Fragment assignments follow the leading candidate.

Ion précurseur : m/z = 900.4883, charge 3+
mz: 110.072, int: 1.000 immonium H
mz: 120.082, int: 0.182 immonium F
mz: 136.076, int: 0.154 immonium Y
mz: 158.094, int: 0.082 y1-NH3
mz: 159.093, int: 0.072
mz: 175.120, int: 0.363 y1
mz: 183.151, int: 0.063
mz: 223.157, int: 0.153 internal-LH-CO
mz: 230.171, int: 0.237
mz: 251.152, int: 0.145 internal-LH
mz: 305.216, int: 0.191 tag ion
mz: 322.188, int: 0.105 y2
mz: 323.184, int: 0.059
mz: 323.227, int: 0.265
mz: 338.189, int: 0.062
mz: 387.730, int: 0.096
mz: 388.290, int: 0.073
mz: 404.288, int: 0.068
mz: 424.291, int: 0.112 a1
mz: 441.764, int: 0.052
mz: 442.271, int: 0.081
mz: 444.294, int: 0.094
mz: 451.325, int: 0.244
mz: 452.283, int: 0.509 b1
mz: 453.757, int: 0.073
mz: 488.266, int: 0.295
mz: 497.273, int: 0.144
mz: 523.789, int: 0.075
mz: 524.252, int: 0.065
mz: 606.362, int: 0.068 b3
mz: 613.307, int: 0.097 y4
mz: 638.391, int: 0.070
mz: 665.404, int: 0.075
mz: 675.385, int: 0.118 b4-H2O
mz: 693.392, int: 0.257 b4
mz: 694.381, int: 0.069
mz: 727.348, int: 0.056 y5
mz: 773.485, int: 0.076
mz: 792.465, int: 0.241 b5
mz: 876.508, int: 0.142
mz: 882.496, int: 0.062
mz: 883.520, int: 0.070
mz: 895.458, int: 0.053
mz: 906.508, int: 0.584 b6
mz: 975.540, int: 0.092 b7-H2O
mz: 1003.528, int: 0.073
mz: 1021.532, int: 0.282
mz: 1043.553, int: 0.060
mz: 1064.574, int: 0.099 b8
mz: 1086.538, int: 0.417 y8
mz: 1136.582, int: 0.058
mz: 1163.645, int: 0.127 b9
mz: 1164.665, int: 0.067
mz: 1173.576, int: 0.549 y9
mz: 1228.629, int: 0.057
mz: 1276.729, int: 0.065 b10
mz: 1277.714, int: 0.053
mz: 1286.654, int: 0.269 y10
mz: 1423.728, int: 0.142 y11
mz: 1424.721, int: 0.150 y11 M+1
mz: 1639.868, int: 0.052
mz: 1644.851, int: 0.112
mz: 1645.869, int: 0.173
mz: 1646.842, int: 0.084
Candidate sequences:
  (+304.21)-FPGSVNSAVLHLSPYVNYQFR (prob. 99%)
Modified residues: a TMTpro tag on the N-terminus; Calculated monoisotopic mass: 2698.4192 Da; Mass error: +8.8 ppm; Intensity explained: 62%; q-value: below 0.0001; Organism: Mus musculus; Order not shown by the fragments: P2-G3, S7-A8, P14-V16, Y18-Q19

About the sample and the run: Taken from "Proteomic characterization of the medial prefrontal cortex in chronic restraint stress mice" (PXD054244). Sample species: Mus musculus. Recorded for this sample: material: medial prefrontal cortex. Protease used: trypsin. Instrument used: Orbitrap Fusion Lumos.